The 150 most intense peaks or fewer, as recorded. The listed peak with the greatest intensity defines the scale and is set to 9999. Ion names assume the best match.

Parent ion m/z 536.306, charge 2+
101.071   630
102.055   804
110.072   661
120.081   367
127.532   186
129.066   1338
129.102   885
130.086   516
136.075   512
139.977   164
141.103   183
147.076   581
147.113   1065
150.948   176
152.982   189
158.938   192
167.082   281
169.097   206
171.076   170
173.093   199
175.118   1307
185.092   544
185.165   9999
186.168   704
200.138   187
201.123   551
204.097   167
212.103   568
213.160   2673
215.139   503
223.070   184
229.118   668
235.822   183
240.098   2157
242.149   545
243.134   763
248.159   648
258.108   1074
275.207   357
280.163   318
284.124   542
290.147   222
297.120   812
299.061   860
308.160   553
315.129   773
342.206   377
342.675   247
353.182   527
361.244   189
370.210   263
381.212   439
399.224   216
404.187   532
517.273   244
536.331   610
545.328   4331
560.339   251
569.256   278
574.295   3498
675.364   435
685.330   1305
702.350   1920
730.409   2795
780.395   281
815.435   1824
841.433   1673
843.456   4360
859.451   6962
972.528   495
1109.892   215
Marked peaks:
101.071: Q immonium
102.055: E immonium
129.102: y1-H2O
130.086: y1-NH3
147.113: y1
167.082: internal PS-H2O
185.092: internal PS
185.165: a2
186.168: a2 M+1
201.123: internal SI
213.160: b2
215.139: internal IT
243.134: internal IE
248.159: y2
297.120: internal EGQ-H2O
315.129: internal EGQ
361.244: y3
381.212: b4-H2O
399.224: b4
545.328: y5
730.409: y7
841.433: y8-H2O
859.451: y8
972.528: y9
Putative peptide: VIEGQPSITK (confidence 50%); VIEGQPSLTK (confidence 50%)
Mass alone cannot separate the I and L versions.
Observed mass: 1070.597 Da

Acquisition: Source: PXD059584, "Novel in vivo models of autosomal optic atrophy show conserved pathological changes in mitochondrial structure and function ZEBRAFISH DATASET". Organism(s): Danio rerio. 25 larval heads lysed in LYSE buffer with beads and sonication; iST kit (PreOmics) digestion; C18 nano-LC (Ultimate 3000 RSLCnano) on Q Exactive, HCD; MaxQuant label-free quantification. Recorded for this sample: material: larval heads. The digest was prepared with trypsin. Instrument: Q Exactive. These are deconvoluted peaks, so an ion of higher charge, the precursor included, can appear at its 1+ m/z.